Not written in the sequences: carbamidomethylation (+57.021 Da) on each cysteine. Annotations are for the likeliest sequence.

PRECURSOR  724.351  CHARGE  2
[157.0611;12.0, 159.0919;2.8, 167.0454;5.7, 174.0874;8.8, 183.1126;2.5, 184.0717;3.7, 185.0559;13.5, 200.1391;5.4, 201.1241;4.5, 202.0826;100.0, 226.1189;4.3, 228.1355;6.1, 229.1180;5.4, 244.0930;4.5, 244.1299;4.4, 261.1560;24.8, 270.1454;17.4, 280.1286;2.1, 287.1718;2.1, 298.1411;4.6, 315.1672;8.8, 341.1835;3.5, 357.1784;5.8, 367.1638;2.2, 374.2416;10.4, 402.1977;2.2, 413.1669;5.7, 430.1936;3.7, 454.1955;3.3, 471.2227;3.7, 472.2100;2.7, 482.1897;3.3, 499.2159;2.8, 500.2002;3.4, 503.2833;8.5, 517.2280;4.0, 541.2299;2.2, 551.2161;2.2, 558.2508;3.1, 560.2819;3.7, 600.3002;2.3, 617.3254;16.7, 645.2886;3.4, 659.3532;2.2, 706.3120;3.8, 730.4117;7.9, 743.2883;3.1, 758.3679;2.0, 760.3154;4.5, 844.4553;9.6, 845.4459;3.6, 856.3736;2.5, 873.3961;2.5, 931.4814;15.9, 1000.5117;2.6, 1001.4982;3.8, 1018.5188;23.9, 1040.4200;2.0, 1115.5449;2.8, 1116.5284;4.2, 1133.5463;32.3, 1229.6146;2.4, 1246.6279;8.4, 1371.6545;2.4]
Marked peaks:
- 261.16: y2 +NK
- 374.24: y3 +I
- 503.28: y4 +E
- 617.33: y5 +N
- 730.41: y6 +L
- 844.46: y7 +N
- 931.48: y8 +S
- 1018.52: y9 +S
- 1133.55: y10 +D
- 1246.63: y11 +L
- 202.08: b2 +SN
- 315.17: b3 +L
- 430.19: b4 +D
- 517.23: b5 +S
- 244.13: y2-NH3
- 600.30: y5-NH3
- 1000.51: y9-H2O
- 1001.50: y9-NH3
- 1115.54: y10-H2O
- 1116.53: y10-NH3
- 1229.61: y11-NH3
- 184.07: b2-H2O
- 185.06: b2-NH3
- 298.14: b3-NH3
- 413.17: b4-NH3
- 499.22: b5-H2O
- 500.20: b5-NH3
- 174.09: a2
- 287.17: a3
- 402.20: a4
- 200.14: int. NL-CO
- 201.12: int. LD-CO
- 228.14: int. NL
- 229.12: int. LD
- 244.09: int. NE
- 357.18: int. LNE
- 471.22: int. NLNE
Top hit: SNLDSSNLNEINK
Match confidence: 0.90
Competing matches: n/a
Mods: none | Formula: C58H98N18O25 | Matched intensity: 78% | Bonds covered: 10 of 12 | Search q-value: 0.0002 | Neutral mass: 1446.687 Da | Order not fixed by the main ion series: S1-N2, N12-K13

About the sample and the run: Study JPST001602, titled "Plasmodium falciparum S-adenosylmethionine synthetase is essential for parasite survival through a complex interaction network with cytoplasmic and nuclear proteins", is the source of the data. Recorded for this sample: organism: Plasmodium falciparum; strain: NF54; extract: streptavidin pull-down of biotinylated proteins; method: nanoLC-MS/MS Orbitrap Exploris 480 DDA positive mode. Protein digestion was performed with trypsin. Fragmentation method: HCD.